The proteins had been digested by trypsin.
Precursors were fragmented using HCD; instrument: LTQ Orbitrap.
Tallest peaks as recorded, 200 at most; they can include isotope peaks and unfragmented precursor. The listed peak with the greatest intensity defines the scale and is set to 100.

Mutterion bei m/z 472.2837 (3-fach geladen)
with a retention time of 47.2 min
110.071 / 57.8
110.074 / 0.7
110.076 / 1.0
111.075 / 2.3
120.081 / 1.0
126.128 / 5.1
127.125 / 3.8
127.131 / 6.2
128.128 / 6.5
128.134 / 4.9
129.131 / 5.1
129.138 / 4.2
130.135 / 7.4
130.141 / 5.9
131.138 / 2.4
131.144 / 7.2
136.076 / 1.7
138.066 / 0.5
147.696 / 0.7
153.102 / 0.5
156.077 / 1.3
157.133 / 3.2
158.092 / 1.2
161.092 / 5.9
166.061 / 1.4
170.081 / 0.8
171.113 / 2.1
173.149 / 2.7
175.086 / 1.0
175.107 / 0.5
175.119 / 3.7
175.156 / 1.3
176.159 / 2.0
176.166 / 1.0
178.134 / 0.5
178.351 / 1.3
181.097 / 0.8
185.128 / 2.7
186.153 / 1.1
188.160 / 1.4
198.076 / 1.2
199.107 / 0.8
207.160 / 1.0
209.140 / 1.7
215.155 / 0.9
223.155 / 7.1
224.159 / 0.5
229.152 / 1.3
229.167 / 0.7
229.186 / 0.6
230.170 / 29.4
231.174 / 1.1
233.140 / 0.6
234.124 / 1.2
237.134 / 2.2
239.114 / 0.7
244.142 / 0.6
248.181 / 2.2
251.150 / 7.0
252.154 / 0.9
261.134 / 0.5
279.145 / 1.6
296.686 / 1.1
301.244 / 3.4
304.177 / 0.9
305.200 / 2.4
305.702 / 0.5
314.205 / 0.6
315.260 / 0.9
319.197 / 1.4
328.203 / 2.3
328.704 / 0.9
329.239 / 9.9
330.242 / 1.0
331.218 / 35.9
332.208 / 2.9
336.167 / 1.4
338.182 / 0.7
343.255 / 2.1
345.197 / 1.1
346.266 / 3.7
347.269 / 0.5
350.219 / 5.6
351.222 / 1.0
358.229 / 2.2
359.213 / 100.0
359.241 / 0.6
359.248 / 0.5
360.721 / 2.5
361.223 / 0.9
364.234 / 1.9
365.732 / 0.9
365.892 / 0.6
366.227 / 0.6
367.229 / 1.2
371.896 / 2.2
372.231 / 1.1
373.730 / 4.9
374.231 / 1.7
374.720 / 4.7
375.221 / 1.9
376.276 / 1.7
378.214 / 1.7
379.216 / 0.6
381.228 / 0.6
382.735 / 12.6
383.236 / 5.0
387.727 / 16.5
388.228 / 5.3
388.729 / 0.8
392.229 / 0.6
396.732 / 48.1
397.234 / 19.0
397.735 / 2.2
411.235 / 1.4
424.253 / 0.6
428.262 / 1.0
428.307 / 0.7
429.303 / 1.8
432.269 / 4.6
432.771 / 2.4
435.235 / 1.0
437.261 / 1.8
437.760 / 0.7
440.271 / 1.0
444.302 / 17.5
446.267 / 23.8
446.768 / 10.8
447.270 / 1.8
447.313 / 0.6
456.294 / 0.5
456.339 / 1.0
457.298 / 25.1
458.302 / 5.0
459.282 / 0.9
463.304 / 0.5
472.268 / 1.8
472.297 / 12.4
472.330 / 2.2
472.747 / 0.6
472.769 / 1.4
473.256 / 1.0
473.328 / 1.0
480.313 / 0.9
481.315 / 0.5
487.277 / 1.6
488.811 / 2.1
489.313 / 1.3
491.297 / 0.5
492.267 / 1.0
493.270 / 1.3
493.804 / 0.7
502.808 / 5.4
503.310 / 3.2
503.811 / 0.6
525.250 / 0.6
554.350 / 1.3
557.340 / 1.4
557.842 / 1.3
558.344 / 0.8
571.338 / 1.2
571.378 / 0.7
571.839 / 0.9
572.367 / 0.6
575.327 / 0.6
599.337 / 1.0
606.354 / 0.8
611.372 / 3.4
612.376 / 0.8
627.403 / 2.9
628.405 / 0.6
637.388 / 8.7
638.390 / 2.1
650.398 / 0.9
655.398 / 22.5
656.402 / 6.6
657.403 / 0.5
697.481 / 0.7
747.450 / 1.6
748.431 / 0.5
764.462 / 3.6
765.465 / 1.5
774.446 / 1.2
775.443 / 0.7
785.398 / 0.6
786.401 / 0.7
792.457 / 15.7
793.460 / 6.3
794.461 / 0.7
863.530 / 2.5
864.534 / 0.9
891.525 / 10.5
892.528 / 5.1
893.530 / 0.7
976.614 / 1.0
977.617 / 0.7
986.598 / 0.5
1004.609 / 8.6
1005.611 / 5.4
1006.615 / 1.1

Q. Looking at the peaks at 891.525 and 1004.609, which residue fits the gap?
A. The gap amounts to 113.084; the matching residue is leucine or isoleucine (L/I) at residue mass 113.084.

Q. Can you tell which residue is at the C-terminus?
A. It is alanine (A).

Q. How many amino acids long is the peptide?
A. 11 residues long.

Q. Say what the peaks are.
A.
- y2+, 161.092
- y4+, 411.235
- b1+, 329.239
- b2+, 457.298
- b3+, 554.350
- b4+, 655.398
- b5+, 792.457
- b5++, 396.732
- b6+, 891.525
- b6++, 446.267
- b7+, 1004.609
- b7++, 502.808
- b8++, 571.338
- b2-NH3+, 440.271
- b4-H2O+, 637.388
- b5-H2O+, 774.446
- b5-H2O++, 387.727
- b6-H2O++, 437.261
- b7-H2O+, 986.598
- b7-H2O++, 493.804
- a1+, 301.244
- a2+, 429.303
- a4+, 627.403
- a5+, 764.462
- a6+, 863.530
- a7+, 976.614
- internal LA-CO, 157.133
- internal PT-CO, 171.113
- internal PT-H2O, 181.097
- internal LA, 185.128
- internal PT, 199.107
- internal HV-CO, 209.140
- internal IH-CO, 223.155
- internal HV, 237.134
- internal TH, 239.114
- internal IH, 251.150
- internal PTH, 336.167
- internal THV, 338.182
- internal HVI, 350.219
- internal IHL, 364.234
- internal PTHV, 435.235
- internal VIHL, 463.304
- internal HVIH, 487.277
- Imm-H, 110.071
- intact tag, 230.170
- reporter, 126.128
- reporter, 127.125
- reporter, 127.131
- reporter, 128.128
- reporter, 128.134
- reporter, 129.131
- reporter, 129.138
- reporter, 130.135
- reporter, 130.141
- reporter, 131.138
- reporter, 131.144
- Imm-H iso1, 111.075
- internal IH-CO iso1, 224.159
- intact tag iso1, 231.174
- internal IH iso1, 252.154
- b1+ iso1, 330.242
- internal HVI iso1, 351.222
- b5-H2O++ iso1, 388.228
- b5-H2O++ iso2, 388.729
- b5++ iso1, 397.234
- b5++ iso2, 397.735
- b6-H2O++ iso1, 437.760
- b6++ iso1, 446.768
- b6++ iso2, 447.270
- b2+ iso1, 458.302
- b7++ iso1, 503.310
- b7++ iso2, 503.811
- b8++ iso1, 571.839
- a4+ iso1, 628.405
- b4-H2O+ iso1, 638.390
- b4+ iso1, 656.402
- b4+ iso2, 657.403
- a5+ iso1, 765.465
- b5-H2O+ iso1, 775.443
- b5+ iso1, 793.460
- b5+ iso2, 794.461
- a6+ iso1, 864.534
- b6+ iso1, 892.528
- b6+ iso2, 893.530
- a7+ iso1, 977.617
- b7+ iso1, 1005.611
- b7+ iso2, 1006.615

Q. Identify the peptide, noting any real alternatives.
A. {"[TMT6plex]-VQPTHVIHLAA": "99%"}

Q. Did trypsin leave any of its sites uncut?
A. None present.

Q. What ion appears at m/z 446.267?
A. m/z 446.267 corresponds to b6++, i.e. the first 6 residues (VQPTHV), charge 2+.